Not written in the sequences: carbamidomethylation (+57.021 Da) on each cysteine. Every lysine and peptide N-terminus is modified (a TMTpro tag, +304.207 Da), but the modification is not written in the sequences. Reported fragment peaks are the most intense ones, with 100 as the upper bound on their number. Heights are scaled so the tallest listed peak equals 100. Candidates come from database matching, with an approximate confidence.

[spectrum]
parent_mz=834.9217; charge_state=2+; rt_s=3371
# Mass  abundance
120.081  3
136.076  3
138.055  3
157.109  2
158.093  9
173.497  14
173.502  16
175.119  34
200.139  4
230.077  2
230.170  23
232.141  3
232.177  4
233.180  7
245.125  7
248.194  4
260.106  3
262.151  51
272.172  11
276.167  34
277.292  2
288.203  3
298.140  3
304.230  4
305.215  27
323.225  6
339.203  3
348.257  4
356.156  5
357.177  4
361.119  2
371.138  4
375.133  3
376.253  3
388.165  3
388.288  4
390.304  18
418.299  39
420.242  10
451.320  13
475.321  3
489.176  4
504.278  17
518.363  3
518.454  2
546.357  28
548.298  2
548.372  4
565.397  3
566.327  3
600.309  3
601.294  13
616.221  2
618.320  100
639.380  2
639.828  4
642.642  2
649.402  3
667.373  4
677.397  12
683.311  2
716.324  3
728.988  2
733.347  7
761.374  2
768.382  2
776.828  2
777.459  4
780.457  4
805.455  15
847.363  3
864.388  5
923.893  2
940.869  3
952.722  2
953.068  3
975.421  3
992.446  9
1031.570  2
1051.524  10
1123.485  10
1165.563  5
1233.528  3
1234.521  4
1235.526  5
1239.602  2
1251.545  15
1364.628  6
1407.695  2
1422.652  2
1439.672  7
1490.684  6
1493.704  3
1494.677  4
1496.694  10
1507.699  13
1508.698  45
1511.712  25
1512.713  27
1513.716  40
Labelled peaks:
157.109 y1-H2O
158.093 y1-NH3
175.119 y1
230.077 int(DN)
245.125 y2-NH3
260.106 int(QM)
262.151 y2
305.215 intact tag
357.177 int(NLE)
361.119 int(MDN)
375.133 int(QMD)
388.165 int(QMQ)
390.304 a1
418.299 b1
489.176 int(QMDN)
504.278 y4
518.363 a2
546.357 b2
600.309 y5-H2O
601.294 y5-NH3
618.320 y5
649.402 a3
677.397 b3
716.324 y6-NH3
733.347 y6
777.459 a4
805.455 b4
847.363 y7-NH3
864.388 y7
975.421 y8-NH3
992.446 y8
1051.524 b6
1123.485 y9
1165.563 b7
1233.528 y10-H2O
1234.521 y10-NH3
1235.526 y10-NH3 isotope
1251.545 y10
1407.695 b9
Rank 1: LQMQMDNLESR
Probability correct: 99%
PTMs: only the fixed ones | Formula: C62[13C]7H118N18[15N]2O23S2 | Calculated monoisotopic mass: 1667.8296 Da | Intensity explained: 53% | Measured neutral mass: 1667.829 Da | Residues the ladder does not order: L8-E9

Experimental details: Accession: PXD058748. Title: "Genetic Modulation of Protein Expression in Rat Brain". The sample is from Rattus norvegicus. Sample conditions: material: whole brain. Protease used: trypsin. Note that the data were acquired on Orbitrap Fusion with HCD fragmentation.